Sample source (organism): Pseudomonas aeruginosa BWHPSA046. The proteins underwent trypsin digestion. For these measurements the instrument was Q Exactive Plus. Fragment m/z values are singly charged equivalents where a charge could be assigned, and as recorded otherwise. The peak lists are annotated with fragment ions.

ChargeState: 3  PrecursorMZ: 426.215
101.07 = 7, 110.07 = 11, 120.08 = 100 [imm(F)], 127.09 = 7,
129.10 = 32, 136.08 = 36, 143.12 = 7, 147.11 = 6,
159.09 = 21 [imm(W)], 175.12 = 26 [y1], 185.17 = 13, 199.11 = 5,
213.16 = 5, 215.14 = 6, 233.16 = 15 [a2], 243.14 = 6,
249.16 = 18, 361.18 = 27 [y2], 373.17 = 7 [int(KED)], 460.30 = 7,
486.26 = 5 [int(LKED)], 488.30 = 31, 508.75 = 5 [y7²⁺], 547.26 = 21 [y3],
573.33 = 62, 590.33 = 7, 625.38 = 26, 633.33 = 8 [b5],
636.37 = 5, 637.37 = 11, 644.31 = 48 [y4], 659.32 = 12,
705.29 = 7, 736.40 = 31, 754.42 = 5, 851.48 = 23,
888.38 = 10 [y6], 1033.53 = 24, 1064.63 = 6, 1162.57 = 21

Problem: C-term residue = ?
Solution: Arginine (R)

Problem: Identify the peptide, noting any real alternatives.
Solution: FLKEDPWE(cam)R
Est. probability: 90%

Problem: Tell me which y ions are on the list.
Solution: y1, y2, y3, y4, y6 and y7.

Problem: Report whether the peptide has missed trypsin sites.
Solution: 1, on the C-terminal side of K3.

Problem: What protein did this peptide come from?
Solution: 2-oxoglutarate carboxylase large subunit (cfiA, A0A072ZGL4), residues 63 to 71 (other genes whose proteins hold it: 3).

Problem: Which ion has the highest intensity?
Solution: That's imm(F) at m/z 120.08, in other words the immonium ion of phenylalanine.